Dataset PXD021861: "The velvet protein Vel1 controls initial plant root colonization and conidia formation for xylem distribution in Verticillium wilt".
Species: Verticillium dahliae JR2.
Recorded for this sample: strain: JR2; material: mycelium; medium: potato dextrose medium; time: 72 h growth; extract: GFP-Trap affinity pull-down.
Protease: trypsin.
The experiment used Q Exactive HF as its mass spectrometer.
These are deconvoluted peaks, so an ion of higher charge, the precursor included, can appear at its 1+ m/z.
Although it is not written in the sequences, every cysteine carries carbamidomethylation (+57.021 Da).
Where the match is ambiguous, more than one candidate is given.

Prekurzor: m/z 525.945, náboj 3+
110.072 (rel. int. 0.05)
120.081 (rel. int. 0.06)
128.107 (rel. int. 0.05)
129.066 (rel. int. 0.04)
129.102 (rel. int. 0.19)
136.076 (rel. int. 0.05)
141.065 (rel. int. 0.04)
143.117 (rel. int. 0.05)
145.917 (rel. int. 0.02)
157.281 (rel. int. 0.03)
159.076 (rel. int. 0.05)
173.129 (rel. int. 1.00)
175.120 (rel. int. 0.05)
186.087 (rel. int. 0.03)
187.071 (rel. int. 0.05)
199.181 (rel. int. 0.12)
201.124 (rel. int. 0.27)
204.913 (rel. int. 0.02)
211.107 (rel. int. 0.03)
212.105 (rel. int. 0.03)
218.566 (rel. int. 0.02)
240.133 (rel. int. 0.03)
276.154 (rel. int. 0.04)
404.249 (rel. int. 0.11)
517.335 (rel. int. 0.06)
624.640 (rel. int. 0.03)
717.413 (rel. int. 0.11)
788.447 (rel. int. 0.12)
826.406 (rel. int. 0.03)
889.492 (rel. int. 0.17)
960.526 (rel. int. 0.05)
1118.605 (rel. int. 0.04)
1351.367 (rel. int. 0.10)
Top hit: SLAGEGTATAAEIKEK (confident)
Chemical formula: C66H114N18O26
Monoisotopic mass: 1574.8152 Da
Bonds covered: 9 of 15
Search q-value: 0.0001
Order not fixed by the main ion series: S1-L2, A3-E5, G6-T7, A11-E12, E15-K16
Annotated peaks: 129.066 internal AG | 129.102 y1-H2O | 141.065 internal GT-H2O | 159.076 internal GT | 173.129 a2 | 187.071 internal GE | 201.124 b2 | 276.154 y2 | 404.249 y3 | 517.335 y4 | 717.413 y6 | 788.447 y7 | 889.492 y8 | 960.526 y9 | 1118.605 y11